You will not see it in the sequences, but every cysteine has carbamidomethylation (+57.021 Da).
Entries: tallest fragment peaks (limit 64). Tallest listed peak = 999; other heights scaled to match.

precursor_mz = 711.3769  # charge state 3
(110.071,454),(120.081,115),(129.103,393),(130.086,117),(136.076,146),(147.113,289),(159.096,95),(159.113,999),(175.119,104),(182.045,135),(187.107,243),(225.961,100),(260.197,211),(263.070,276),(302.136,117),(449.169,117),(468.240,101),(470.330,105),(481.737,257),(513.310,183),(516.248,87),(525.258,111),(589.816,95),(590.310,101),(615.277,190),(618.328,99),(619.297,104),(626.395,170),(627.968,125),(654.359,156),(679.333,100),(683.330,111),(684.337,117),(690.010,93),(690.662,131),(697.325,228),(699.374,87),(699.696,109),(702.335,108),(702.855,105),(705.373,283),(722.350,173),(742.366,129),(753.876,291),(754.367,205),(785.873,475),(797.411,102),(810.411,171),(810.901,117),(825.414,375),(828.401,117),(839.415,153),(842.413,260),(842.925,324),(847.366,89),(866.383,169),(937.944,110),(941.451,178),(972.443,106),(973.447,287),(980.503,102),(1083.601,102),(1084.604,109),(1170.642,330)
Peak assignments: 110.071 Imm-H | 825.414 b7 | 1170.642 y11 | 753.876 b13(2+) | 705.373 precursor-H2O(3+) | 481.737 b8(2+) | 697.325 b12(2+) | 615.277 b5 | 513.310 y5 | 810.411 b14(2+) | 626.395 y6 | 654.359 y12(2+) | 525.258 b9(2+) | 1084.604 y10 iso1 | 175.119 y1 | 1083.601 y10 | 516.248 b9-H2O(2+)
Best candidate: RAEEEPLHSSEQLLGLAPR
Estimated probability: 0.90
Formula: C91H150N28O31
Theoretical neutral mass: 2131.1022 Da
Matched intensity: 31%
Bonds covered: 8 of 18
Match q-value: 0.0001
Neutral mass: 2131.109 Da
Residues whose order the peaks leave open: R1-E5, P6-L7, S10-Q12, G15-P18

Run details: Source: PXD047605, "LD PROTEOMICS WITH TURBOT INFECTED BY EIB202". Sample organism: Scophthalmus maximus. Conditions of this sample: material: liver lipid droplets; time: 48 hours post-injection; treatment: PBS injection (control). Protease used: trypsin. The fragmentation method was HCD, and the measurements were made on Q Exactive HF.